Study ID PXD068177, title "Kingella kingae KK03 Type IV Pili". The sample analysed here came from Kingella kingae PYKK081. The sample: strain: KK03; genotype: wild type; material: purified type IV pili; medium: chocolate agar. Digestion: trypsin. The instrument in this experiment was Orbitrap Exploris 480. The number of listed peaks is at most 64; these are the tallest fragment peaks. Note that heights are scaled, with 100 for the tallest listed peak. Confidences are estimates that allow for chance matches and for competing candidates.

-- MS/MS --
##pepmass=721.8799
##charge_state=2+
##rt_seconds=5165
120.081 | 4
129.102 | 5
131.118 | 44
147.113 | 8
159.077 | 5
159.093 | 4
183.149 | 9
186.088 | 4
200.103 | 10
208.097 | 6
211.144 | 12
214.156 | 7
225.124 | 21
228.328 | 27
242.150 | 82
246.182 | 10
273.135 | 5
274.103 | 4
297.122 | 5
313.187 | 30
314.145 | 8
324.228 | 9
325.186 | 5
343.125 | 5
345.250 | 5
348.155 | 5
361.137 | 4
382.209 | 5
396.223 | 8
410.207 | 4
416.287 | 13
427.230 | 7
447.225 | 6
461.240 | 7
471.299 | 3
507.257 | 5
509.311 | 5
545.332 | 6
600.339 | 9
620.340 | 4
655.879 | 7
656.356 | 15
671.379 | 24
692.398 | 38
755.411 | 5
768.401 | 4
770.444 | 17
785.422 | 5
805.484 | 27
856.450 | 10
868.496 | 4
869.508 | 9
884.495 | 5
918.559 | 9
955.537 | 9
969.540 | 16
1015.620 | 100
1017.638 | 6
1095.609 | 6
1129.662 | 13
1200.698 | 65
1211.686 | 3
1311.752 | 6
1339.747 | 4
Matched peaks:
m/z 147.113: y(1)
m/z 755.411: y(7)
m/z 868.496: y(8)
m/z 969.540: y(9)
m/z 159.077: b(2)
m/z 274.103: b(3)
m/z 361.137: b(4)
m/z 129.102: y(1)-H2O
m/z 343.125: b(4)-H2O
m/z 120.081: Imm-F
Likeliest peptide: TGDSITLVGFGTFK (90%)
Mods: none | Molecular formula: C66H103N15O21 | Monoisotopic mass: 1441.7453 Da | Precursor error: -0.0 ppm | Explained intensity: 7% | Backbone bonds with an ion: 7 of 13 | Protein match: HB (hup, A0AAX2J4J3) | Location: 38-51 | Residues whose order the peaks leave open: T1-G2, V8-F13